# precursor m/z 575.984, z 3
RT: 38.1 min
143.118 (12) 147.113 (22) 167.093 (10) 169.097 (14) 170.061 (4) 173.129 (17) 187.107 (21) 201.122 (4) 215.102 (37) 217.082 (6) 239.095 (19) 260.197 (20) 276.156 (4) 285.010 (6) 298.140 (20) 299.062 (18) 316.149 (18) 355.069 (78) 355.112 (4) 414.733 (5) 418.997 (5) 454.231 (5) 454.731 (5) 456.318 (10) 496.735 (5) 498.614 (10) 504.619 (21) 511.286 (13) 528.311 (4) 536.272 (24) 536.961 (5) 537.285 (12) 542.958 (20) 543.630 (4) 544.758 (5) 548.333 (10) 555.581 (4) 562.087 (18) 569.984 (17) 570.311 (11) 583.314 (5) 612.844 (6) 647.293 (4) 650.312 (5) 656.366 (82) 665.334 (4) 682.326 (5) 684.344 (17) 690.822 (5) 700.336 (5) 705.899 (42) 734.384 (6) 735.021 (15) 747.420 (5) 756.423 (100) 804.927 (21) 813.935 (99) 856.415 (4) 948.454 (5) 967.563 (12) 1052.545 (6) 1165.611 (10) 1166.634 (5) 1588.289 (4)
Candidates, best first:
1) VDTVSEKPREEPVLK [secure, 99%]
Modified residues: none
Elemental formula: C75H128N20O26
Theoretical neutral mass: 1724.9309 Da
Protein's organism: Homo sapiens
Neutral mass: 1724.930 Da
Order not fixed by the main ion series: P8-E11
Peak assignments:
143.118 (12)(unknown) 147.113 (22)(y1) 167.093 (10)(unknown) 169.097 (14)(unknown) 170.061 (4)(unknown) 173.129 (17)(internal TV-CO) 187.107 (21)(a2) 201.122 (4)(internal TV) 215.102 (37)(b2) 217.082 (6)(internal DT) 239.095 (19)(unknown) 260.197 (20)(y2) 276.156 (4)(unknown) 285.010 (6)(unknown) 298.140 (20)(b3-H2O) 299.062 (18)(unknown) 316.149 (18)(b3) 355.069 (78)(unknown) 355.112 (4)(unknown) 414.733 (5)(unknown) 418.997 (5)(unknown) 454.231 (5)(unknown) 454.731 (5)(unknown) 456.318 (10)(y4) 496.735 (5)(unknown) 498.614 (10)(unknown) 504.619 (21)(y13³⁺) 511.286 (13)(unknown) 528.311 (4)(unknown) 536.272 (24)(unknown) 536.961 (5)(unknown) 537.285 (12)(unknown) 542.958 (20)(y14³⁺) 543.630 (4)(unknown) 544.758 (5)(unknown) 548.333 (10)(y9²⁺) 555.581 (4)(unknown) 562.087 (18)(unknown) 569.984 (17)(p-H2O³⁺) 570.311 (11)(p-NH3³⁺) 583.314 (5)(unknown) 612.844 (6)(y10²⁺) 647.293 (4)(unknown) 650.312 (5)(unknown) 656.366 (82)(y11²⁺) 665.334 (4)(unknown) 682.326 (5)(unknown) 684.344 (17)(b12²⁺) 690.822 (5)(unknown) 700.336 (5)(unknown) 705.899 (42)(y12²⁺) 734.384 (6)(unknown) 735.021 (15)(unknown) 747.420 (5)(y13-H2O²⁺) 756.423 (100)(y13²⁺) 804.927 (21)(y14-H2O²⁺) 813.935 (99)(y14²⁺) 856.415 (4)(unknown) 948.454 (5)(unknown) 967.563 (12)(y8) 1052.545 (6)(unknown) 1165.611 (10)(unknown) 1166.634 (5)(unknown) 1588.289 (4)(unknown)

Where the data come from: The sample was taken from Homo sapiens. Conditions of this sample: strain: NB4; material: cells; medium: RPMI-1640; method: label-free nanoLC-MS/MS, Q Exactive, Top10 HCD. Proteins were subjected to digestion with trypsin. Fragmentation by HCD.